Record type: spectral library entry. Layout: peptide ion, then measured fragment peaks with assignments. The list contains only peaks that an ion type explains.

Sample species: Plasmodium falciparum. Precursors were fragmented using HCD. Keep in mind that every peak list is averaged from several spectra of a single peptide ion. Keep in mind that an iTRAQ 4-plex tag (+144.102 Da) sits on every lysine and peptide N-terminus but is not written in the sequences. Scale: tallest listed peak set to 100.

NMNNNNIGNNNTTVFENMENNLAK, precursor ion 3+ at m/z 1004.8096
[102.055, 12] = immonium E
[145.108, 22] = intact tag
[198.087, 7] = internal-NT-18
[200.140, 12] = internal-NI-28
[201.124, 10] = internal-TV
[216.098, 13] = internal-NT
[226.082, 10] = internal-EN-18
[228.135, 15] = internal-NI
[229.094, 30] = internal-NN
[244.093, 17] = internal-EN
[249.124, 7] = internal-FE-28
[259.153, 15] = b1
[277.119, 9] = internal-FE
[291.215, 100] = y1
[342.178, 9] = internal-NNI
[362.253, 51] = y2
[390.193, 8] = b2
[391.162, 9] = internal-FEN
[475.337, 17] = y3
[504.237, 13] = b3
[589.382, 14] = y4
[618.279, 15] = b4
[686.397, 22] = y5-17
[703.424, 19] = y5
[732.321, 18] = b5
[733.315, 13] = b5 iso1
[829.338, 14] = b6-17
[832.468, 19] = y6
[846.365, 40] = b6
[942.422, 10] = b7-17
[959.451, 31] = b7
[963.508, 11] = y7
[1016.470, 9] = b8
[1077.551, 14] = y8
[1206.591, 10] = y9
[1353.661, 15] = y10
Assignment confidence: 99%

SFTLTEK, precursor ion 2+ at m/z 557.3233
[145.108, 46] = intact tag
[204.145, 12] = a1
[232.141, 21] = b1
[274.188, 2] = y1-17
[291.215, 100] = y1
[351.214, 5] = a2
[379.210, 7] = b2
[402.246, 18] = y2-18
[420.257, 26] = y2
[452.263, 4] = a3
[462.247, 29] = b3-18
[480.257, 9] = b3
[503.295, 4] = y3-18
[521.305, 53] = y3
[548.317, 14] = precursor-18^2
[565.347, 3] = a4
[575.330, 6] = b4-18
[593.342, 6] = b4
[616.379, 3] = y4-18
[634.389, 26] = y4
[676.380, 5] = b5-18
[694.387, 2] = b5
[717.425, 3] = y5-18
[735.437, 20] = y5
[805.422, 2] = b6-18
[823.427, 3] = b6
[882.505, 14] = y6
Assignment confidence: 99%

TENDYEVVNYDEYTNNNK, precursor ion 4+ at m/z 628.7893
[102.055, 14] = immonium E
[136.076, 100] = immonium Y
[145.109, 12] = intact tag
[201.125, 7] = internal-EV-28
[214.120, 9] = internal-VN
[216.099, 5] = internal-TN
[226.084, 6] = internal-EN-18
[229.094, 8] = internal-NN
[229.120, 6] = internal-EV
[230.079, 9] = internal-ND
[244.094, 5] = internal-EN
[245.078, 8] = internal-DE
[250.120, 16] = internal-NY-28
[251.104, 6] = internal-DY-28
[265.120, 4] = internal-YT
[278.115, 11] = internal-NY
[279.099, 11] = internal-DY
[291.216, 54] = y1
[375.202, 6] = b2
[388.234, 6] = y2-17
[393.141, 5] = internal-NDY
[405.260, 26] = y2
[408.142, 7] = internal-DYE
[489.246, 7] = b3
[502.276, 6] = y3-17
[519.303, 17] = y3
[522.185, 4] = internal-ENDY
[604.273, 65] = b4
[616.321, 10] = y4-17
[633.346, 15] = y4
[717.369, 11] = y5-17
[734.396, 16] = y5
[767.336, 25] = b5
[868.389, 5] = a6
[880.438, 5] = y6-17
[896.380, 60] = b6
[897.464, 5] = y6
[995.448, 20] = b7
[1141.528, 5] = y8
Assignment confidence: 99%